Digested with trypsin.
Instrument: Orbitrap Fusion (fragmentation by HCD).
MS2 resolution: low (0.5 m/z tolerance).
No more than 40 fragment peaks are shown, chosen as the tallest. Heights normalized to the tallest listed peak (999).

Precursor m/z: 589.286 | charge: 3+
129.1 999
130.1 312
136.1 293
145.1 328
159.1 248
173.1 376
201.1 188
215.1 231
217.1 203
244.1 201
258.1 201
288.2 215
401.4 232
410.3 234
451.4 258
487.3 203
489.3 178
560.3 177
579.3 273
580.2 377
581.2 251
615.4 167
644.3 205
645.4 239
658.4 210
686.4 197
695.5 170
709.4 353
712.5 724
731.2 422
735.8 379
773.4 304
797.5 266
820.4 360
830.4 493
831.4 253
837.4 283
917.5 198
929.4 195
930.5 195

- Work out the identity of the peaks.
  {"580.2": "y5", "709.4": "y6", "837.4": "y7", "797.5": "y13^2+", "173.1": "b2", "288.2": "b3", "830.4": "b7", "929.4": "b8", "244.1": "y2-17", "410.3": "y7-18^2+", "145.1": "a2", "644.3": "b6 or b11^2+", "159.1": "imm W", "831.4": "b7 M+1"}

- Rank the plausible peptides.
  ATDLKDWVQETM[Oxidation]AKN, 99%

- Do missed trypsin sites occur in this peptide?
  2; cleavage was missed after K5 and K14.

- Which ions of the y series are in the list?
  y5, y6, y7 and y13.

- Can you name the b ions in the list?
  b2, b3, b7 and b8.